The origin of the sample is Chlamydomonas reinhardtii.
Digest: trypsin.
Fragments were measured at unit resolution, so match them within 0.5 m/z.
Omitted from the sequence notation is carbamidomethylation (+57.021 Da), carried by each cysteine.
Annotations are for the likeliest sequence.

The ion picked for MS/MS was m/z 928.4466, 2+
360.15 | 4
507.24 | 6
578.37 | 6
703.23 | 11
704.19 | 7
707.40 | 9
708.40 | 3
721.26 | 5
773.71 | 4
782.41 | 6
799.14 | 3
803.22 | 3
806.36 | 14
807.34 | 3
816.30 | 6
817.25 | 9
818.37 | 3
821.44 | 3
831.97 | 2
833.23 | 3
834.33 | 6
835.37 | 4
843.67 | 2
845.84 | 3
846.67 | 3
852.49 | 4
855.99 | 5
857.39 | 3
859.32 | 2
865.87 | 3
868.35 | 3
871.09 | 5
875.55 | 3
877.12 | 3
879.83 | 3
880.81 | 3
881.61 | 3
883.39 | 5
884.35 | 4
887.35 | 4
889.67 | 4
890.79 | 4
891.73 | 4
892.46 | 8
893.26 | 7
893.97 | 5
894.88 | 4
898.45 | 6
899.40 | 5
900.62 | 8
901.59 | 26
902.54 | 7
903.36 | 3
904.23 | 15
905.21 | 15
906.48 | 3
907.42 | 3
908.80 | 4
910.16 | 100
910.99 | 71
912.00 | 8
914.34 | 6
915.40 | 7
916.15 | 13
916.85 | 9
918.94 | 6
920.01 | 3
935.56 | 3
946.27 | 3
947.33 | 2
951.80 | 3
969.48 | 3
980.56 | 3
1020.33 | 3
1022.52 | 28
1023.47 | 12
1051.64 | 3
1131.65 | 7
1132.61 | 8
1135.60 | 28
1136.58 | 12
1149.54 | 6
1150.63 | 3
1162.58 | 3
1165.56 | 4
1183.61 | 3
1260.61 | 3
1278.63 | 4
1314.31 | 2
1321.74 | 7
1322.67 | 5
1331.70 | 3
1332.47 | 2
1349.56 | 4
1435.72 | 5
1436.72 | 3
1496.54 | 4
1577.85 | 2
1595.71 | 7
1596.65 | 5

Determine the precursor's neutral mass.
Mass (neutral) 1854.879 Da, computed as (m/z − 1.00728) × 2.

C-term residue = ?
Lysine, written K.

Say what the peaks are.
y4: 360.15
y6: 578.37
b5-H2O: 703.23
y7: 707.40
y7 13C: 708.40
b5: 721.26
y8 or a6: 806.36
b6-H2O: 816.30
b6-NH3: 817.25
b6-NH3 13C: 818.37
b6: 834.33
b6 13C: 835.37
y9: 935.56
y10: 1022.52
y10 13C: 1023.47
y11: 1135.60
y11 13C: 1136.58
b9: 1149.54
b9 13C: 1150.63
b10-H2O: 1260.61
b10: 1278.63
y12: 1321.74
y12 13C: 1322.67
b11: 1349.56
y13: 1435.72
y13 13C: 1436.72
b13: 1595.71
b13 13C: 1596.65

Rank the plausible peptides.
EYQNWLSEVEAFVGGK (prob. 0.99)

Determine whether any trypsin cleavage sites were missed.
No missed sites.

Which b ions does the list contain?
b5, b6, b9, b10, b11 and b13.

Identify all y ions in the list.
y4, y6, y7, y9, y10, y11, y12 and y13.

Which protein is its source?
Mitochondrial glycoprotein (CHLRE_10g447100v5, A0A2K3DAY3), residues 238 to 253.